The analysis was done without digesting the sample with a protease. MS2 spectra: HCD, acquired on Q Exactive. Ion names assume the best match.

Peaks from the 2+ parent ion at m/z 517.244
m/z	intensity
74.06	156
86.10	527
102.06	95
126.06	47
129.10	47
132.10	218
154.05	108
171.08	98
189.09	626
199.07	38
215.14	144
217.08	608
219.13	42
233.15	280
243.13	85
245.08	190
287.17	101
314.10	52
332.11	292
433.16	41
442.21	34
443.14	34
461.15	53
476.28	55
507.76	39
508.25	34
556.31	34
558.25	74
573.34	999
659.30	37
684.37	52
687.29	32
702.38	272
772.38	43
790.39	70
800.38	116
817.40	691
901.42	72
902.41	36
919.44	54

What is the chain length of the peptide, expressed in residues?
Residues: 9.

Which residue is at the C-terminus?
Leucine or isoleucine [L/I].

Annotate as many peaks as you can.
573.34 = y5 | 817.40 = y7 | 189.09 = a2 | 217.08 = b2 | 86.10 = imm L/I | 332.11 = b3 | 702.38 = y6 | 132.10 = y1 | 245.08 = int(ED) | 74.06 = imm T | 800.38 = y7-NH3 | 287.17 = y5²⁺ | 102.06 = imm E | 476.28 = y4 | 461.15 = b4 | 314.10 = b3-H2O | 684.37 = y6-H2O | 219.13 = y2 | 433.16 = a4 | 199.07 = b2-H2O | 443.14 = b4-H2O | 556.31 = y5-NH3

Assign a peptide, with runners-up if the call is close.
SEDEPTRSL
Confidence in the match: confident, 99%

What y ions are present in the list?
y1, y2, y4, y5, y6 and y7.